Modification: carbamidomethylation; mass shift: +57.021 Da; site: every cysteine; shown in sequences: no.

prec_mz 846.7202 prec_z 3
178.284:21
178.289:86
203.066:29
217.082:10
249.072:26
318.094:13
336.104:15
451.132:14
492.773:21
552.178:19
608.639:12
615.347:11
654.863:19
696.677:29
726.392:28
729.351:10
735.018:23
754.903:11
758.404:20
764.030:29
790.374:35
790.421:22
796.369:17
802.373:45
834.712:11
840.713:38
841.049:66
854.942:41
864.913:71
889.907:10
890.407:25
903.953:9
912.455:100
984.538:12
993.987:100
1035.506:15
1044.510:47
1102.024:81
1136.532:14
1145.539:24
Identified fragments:
internal DS	203.066
internal TD	217.082
y2	249.072
y3-18	318.094
y3	336.104
y4	451.132
b9^2+	492.773
y5	552.178
b12^2+	654.863
b13^2+	726.392
b14^2+	754.903
b15^2+	790.421
parent-18^3+	840.713
parent-17^3+	841.049
b16^2+	854.942
b17^2+	912.455
b9	984.538
b18^2+	993.987
b19-18^2+	1035.506
b19^2+	1044.510
b20^2+	1102.024
b21-18^2+	1136.532
b21^2+	1145.539
Peptide call: RFHTLSGGKPQVE[Methyl]GAEDYTDSDD, probability 90%
Modified residues: methylation on E13
Precursor mass error: +3.2 ppm
Matched intensity: 62%
Bond coverage: 11 of 22
Protein: Macrodomain Ori protein (maoP, P0ADN4)
Species: Escherichia coli
Order not shown by the fragments: R1-K9, P10-V12

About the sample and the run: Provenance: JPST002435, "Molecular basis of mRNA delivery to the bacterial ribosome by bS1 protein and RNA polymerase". The sample was obtained from Escherichia coli. The sample: fraction: peptide SEC fraction 8. Proteins were cut into peptides with trypsin. Instrument and fragmentation method: Orbitrap Fusion Lumos, HCD.